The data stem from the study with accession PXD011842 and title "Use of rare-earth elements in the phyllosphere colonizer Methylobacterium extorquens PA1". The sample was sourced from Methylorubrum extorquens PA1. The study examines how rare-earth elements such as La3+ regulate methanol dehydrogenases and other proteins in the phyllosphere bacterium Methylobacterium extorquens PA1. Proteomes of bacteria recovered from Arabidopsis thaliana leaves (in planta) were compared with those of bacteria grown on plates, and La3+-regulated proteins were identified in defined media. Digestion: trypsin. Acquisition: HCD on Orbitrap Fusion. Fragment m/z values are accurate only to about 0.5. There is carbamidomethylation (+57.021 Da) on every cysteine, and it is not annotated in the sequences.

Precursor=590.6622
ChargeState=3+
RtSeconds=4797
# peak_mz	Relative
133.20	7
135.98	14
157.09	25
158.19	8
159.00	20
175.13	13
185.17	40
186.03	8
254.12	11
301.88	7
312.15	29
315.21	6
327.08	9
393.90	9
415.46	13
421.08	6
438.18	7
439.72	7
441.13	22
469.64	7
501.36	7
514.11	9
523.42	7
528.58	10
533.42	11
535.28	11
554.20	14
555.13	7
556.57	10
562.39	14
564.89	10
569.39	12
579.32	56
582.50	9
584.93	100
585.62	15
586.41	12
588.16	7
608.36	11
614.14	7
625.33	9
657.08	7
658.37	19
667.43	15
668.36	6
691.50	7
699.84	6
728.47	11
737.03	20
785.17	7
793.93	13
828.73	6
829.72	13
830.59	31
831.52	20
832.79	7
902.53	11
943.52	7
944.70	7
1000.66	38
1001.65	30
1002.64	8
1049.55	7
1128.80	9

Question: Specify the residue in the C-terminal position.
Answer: Residue: arginine (R).

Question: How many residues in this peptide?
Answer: It has 15 residues.

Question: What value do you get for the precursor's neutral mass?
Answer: From (m/z − 1.00728) × 3 we get 1768.965 Da.

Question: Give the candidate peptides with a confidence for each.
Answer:
#1 LALGTWQGIYLIEHR [99%]

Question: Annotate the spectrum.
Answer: 135.98 = Y immonium; 157.09 = a2 or y1-H2O; 159.00 = W immonium; 175.13 = y1; 185.17 = b2; 312.15 = y2; 441.13 = y3; 554.20 = y4; 564.89 = y9++; 584.93 = prec-H2O+++; 667.43 = y5; 668.36 = y5 13C; 737.03 = y12++; 793.93 = y13++; 830.59 = y6; 831.52 = y6 13C; 943.52 = y7; 1000.66 = y8; 1001.65 = y8 13C; 1128.80 = y9